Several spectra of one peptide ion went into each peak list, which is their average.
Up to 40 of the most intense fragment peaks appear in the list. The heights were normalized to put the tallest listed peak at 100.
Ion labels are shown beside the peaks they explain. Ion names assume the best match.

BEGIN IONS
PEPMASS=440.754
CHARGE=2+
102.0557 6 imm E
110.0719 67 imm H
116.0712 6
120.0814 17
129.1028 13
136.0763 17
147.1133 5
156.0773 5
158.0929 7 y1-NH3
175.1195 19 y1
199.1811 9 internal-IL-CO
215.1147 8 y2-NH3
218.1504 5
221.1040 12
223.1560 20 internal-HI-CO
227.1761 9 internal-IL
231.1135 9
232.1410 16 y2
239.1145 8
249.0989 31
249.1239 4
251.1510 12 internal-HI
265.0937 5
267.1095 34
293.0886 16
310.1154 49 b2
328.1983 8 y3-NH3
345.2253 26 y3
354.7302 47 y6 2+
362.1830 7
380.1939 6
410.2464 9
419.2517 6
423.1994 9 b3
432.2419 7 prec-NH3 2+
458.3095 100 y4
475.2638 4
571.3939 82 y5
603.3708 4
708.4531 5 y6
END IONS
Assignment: (carb)-EHILLGR 99%
PTMs: carbamylation on the N-terminus | Molecular formula: C38H65N13O11

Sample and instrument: Sample source (organism): Escherichia coli. MS/MS fragmentation: HCD.